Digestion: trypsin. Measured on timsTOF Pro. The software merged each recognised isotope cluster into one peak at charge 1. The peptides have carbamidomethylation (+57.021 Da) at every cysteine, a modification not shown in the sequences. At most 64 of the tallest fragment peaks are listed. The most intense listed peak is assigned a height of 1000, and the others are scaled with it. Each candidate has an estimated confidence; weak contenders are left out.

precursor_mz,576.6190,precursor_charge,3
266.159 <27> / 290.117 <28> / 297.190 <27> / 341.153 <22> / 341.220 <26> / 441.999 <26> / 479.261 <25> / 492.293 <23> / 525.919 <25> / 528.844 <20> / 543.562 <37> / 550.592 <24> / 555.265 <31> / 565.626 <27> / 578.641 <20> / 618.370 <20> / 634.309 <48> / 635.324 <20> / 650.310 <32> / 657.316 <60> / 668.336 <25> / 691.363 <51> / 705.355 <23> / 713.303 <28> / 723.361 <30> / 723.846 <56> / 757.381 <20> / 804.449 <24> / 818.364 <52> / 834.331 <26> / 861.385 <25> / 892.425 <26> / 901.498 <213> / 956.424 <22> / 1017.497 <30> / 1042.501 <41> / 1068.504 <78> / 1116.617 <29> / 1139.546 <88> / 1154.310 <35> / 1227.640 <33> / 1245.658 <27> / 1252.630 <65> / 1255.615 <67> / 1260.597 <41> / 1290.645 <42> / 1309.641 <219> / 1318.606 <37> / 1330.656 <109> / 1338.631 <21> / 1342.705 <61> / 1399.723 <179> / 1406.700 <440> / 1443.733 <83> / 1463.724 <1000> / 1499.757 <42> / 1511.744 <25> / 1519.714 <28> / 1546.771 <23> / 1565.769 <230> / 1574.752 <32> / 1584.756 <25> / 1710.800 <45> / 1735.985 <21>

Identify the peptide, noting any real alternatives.
YTGPGLAIHCM[Oxidation]QVHK
Match confidence: very likely, 95%

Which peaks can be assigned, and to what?
m/z 818.364: y6
m/z 1068.504: y8
m/z 1139.546: y9
m/z 1252.630: y10
m/z 1309.641: y11
m/z 1406.700: y12
m/z 1463.724: y13
m/z 266.159: y2-H2O
m/z 1245.658: y11-CH4SO
m/z 1342.705: y12-CH4SO
m/z 1399.723: y13-CH4SO
m/z 723.846: y13-NH3²⁺
m/z 1546.771: y14-H2O

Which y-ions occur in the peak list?
y6, y8, y9, y10, y11, y12 and y13.

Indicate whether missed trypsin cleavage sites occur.
No.

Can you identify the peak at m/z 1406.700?
m/z 1406.700, ion y12, the last 12 residues (PGLAIHCMQVHK), charge 1+.

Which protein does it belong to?
BUB3-interacting and GLEBS motif-containing protein ZNF207 (Znf207, Q9JMD0), residues 45 to 59 (not unique: other genes encoding it, 1).